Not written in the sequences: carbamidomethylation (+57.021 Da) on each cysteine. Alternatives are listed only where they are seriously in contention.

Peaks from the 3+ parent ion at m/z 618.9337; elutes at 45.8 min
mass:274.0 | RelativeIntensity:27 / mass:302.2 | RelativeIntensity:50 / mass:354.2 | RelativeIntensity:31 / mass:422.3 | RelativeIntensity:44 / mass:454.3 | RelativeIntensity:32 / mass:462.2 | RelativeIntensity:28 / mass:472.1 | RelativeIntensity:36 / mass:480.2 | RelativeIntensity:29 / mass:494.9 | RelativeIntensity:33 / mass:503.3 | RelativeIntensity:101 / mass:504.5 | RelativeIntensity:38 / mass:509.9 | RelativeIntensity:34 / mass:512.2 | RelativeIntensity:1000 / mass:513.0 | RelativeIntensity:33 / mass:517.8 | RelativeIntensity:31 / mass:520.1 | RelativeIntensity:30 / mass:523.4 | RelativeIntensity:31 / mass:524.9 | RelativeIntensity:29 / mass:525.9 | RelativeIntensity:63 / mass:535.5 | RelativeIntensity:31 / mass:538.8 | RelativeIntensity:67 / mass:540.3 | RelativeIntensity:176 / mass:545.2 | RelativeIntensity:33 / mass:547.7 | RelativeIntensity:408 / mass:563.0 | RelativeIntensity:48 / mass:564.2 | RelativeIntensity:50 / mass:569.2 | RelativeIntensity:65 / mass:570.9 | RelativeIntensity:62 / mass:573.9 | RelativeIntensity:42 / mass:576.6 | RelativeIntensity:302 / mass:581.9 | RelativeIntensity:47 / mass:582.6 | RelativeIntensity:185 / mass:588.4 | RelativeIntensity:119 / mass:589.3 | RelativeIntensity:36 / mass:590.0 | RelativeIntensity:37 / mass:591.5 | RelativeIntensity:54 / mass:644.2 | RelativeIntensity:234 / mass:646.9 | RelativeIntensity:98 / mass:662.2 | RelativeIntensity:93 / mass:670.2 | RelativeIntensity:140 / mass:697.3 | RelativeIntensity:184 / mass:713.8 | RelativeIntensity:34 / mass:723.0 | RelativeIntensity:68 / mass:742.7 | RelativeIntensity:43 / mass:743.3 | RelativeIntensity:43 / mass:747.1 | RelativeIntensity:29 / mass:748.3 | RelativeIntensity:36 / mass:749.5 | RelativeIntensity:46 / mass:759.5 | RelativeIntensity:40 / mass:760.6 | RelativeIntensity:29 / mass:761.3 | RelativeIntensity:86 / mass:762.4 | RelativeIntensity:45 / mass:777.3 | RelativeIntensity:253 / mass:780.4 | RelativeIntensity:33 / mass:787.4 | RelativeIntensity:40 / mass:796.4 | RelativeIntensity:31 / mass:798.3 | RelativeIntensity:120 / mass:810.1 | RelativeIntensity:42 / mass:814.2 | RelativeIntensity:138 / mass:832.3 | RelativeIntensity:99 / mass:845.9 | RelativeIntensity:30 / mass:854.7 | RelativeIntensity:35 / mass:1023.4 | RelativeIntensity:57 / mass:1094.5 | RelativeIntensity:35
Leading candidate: [Formyl]-CICTVVAPQQTM[Oxidation]CSR [probable]
PTMs: formylation on the N-terminus and oxidation on M12
Formula: C72H123N23O26S4
Mass error: -5.4 ppm
Matched intensity: 61%
Bond coverage: 10 of 14
Neutral mass: 1853.779 Da
Peak identities: 302.2 b(2); 422.3 y(3); 462.2 b(3); 503.3 y(8)-H2O++; 512.2 y(8)++; 547.7 y(9)++; 569.2 y(4); 588.4 y(10)-H2O++; 644.2 b(5)-H2O or b(11)++; 646.9 y(11)++; 662.2 b(5); 670.2 y(5); 697.3 y(12)++; 743.3 b(6)-H2O; 761.3 b(6); 762.4 b(6) M+1; 777.3 y(13)++; 798.3 y(6); 814.2 b(7)-H2O; 832.3 b(7); 1023.4 y(8); 1094.5 y(9)

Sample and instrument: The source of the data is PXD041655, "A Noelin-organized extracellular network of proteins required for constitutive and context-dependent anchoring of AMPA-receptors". The study's record names Mus musculus and Rattus norvegicus. Experimental condition: method: Orbitrap Elite, nanoLC-MS/MS, CID top-10, positive; genotype: wild type; treatment: affinity purification with anti-His-tag antibody. The digesting enzyme was trypsin. Fragmentation was carried out by CID. Fragment masses are of low resolution, good to about 0.5 m/z.